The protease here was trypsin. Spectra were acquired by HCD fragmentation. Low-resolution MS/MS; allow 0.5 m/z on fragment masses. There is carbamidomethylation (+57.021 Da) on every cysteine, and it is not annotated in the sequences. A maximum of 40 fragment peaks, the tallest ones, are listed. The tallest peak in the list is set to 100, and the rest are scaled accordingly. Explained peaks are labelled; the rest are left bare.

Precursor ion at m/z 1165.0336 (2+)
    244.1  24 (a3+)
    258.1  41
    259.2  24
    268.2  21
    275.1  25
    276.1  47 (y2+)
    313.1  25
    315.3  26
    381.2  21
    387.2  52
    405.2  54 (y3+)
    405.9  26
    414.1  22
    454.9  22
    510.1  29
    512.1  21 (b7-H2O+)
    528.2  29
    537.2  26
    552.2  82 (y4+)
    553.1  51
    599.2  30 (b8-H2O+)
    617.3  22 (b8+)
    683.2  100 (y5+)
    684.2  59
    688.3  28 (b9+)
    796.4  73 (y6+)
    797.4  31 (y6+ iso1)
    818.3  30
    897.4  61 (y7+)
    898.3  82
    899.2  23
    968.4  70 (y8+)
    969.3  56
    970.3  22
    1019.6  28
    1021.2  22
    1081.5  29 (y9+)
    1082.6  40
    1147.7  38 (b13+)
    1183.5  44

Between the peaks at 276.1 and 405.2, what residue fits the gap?
The interval measures 129.1 and matches glutamate (E), residue mass 129.0.

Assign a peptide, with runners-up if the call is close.
AAEGGSGSAESDQTLATLMFEEK [firm, 99%]

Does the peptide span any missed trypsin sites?
None present.

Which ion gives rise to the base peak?
m/z 683.2: y5+, the last 5 residues (MFEEK), charge 1+.

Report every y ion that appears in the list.
y2, y3, y4, y5, y6, y7, y8 and y9.

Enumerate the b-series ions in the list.
b8, b9 and b13.